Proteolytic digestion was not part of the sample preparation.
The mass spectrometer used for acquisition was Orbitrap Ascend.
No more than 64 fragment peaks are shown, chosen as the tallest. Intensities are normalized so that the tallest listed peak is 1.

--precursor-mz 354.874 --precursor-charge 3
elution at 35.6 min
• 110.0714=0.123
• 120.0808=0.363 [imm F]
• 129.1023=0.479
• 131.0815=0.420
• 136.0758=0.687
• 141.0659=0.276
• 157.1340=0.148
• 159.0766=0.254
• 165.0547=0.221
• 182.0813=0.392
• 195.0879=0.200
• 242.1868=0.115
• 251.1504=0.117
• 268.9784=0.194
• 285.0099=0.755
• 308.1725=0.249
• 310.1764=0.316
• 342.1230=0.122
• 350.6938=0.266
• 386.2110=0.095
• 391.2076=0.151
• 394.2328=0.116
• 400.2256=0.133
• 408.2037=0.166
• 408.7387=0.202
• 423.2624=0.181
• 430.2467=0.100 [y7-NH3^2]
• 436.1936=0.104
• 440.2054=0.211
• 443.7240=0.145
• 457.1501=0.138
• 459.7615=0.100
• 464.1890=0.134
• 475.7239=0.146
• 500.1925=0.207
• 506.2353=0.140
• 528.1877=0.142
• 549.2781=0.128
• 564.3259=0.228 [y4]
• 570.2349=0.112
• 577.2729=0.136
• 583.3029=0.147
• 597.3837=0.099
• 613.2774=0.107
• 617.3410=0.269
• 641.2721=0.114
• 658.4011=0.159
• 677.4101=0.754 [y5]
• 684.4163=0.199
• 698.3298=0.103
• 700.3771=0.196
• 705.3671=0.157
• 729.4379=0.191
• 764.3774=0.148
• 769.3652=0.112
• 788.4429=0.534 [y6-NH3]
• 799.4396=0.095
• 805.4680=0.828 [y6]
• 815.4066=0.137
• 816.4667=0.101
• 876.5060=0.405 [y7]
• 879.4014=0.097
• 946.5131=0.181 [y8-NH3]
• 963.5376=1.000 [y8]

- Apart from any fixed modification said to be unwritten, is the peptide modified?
  No.

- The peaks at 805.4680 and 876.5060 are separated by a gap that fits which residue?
  The gap comes to 71.0380. The residue that fits is alanine (A), residue mass 71.0371.

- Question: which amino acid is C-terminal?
  That is phenylalanine (F).

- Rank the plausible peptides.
  VSAQIRKNF
Reliability: very strong, 99%
Runners-up: none